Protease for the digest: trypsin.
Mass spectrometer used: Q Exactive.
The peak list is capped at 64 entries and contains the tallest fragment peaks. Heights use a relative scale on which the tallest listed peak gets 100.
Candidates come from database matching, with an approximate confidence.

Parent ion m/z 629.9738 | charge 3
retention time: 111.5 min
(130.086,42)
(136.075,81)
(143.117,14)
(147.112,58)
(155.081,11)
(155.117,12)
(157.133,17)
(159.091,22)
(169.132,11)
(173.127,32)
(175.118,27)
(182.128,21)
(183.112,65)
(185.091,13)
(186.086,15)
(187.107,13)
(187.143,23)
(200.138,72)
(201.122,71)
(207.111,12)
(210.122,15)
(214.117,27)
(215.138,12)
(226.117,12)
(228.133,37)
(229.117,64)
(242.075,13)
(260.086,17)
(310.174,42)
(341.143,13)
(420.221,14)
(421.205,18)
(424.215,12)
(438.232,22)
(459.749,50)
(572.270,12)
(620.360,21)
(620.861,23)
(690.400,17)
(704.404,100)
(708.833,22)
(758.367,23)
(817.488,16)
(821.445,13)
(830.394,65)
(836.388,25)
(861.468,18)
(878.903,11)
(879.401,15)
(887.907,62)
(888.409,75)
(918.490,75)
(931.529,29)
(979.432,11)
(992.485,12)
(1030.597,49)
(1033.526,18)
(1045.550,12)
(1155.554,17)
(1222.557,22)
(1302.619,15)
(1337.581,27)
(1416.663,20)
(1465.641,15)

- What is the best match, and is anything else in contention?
  IDGSVNFYRPWDQYK - confident

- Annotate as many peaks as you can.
  y1-NH3 130.09, Imm-Y 136.08, y1 147.11, Imm-W 159.09, a2 201.12, b2 229.12, int DGS-H2O 242.08, int DGS 260.09, y2 310.17, y3-H2O 420.22, y3-NH3 421.21, y3 438.23, y10^2 708.83, y11^2 758.37, y13^2 830.39, y6 836.39, y14-H2O^2 878.90, y14-NH3^2 879.40, y14^2 887.91, y14^2 M+1 888.41, y7 992.49, y8 1155.55, y9 1302.62, y10 1416.66

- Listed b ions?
  b2.

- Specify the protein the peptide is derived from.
  Microfibril-associated glycoprotein 4-like (LOC115578174, A0A671WQ34), residues 71 to 85.

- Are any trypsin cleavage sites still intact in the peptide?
  Missed sites: 0.